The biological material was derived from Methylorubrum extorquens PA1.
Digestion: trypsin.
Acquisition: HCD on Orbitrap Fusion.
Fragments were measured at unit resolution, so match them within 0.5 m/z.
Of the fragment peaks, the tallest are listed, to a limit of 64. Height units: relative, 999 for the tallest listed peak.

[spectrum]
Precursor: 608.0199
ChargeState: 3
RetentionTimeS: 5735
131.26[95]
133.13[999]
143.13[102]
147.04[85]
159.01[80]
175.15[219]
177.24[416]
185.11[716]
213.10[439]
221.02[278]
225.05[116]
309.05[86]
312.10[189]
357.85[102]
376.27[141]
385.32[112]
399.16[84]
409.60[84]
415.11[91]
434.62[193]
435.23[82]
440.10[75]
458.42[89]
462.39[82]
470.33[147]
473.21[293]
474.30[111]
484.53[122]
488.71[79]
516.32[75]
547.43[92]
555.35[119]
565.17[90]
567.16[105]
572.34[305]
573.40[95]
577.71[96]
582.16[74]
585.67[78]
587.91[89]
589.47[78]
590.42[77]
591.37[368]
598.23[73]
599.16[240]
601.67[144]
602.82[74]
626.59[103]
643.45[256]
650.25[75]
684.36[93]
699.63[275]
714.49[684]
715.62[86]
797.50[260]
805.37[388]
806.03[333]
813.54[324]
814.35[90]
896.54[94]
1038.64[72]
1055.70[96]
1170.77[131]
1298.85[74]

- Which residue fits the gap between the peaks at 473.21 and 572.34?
  Subtraction gives 99.13, which matches the residue mass of valine (V) (99.07).

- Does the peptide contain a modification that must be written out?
  The answer is no.

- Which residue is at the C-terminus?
  Arginine (R).

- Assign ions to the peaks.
  175.15 -> y1 +R; 473.21 -> y4 +NAL; 572.34 -> y5 +V; 643.45 -> y6 +A; 714.49 -> y7 +A; 357.85 -> y7^2; 813.54 -> y8 +V; 1055.70 -> y10 +EI; 1170.77 -> y11 +D; 585.67 -> y11^2; 1298.85 -> y12 +K; 650.25 -> y12^2; 699.63 -> y13^2 +V; 805.37 -> y15^2 +PD; 213.10 -> b2 +IV; 896.54 -> b8; 1038.64 -> y10-NH3; 185.11 -> a2; 474.30 -> y4 13C; 573.40 -> y5 13C; 715.62 -> y7 13C; 814.35 -> y8 13C

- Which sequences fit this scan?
  1. IVPDVKDEIVAAVNALR (very strong, 99%)

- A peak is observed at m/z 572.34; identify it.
  That's y5 at m/z 572.34, in other words the last 5 residues (VNALR), charge 1+.

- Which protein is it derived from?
  Competence/damage-inducible protein A (KEC54_01780, A0AAX3WIQ2), residues 47 to 63 (shared; other genes: 1).

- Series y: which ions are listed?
  y1, y4, y5, y6, y7, y8, y10, y11, y12, y13 and y15.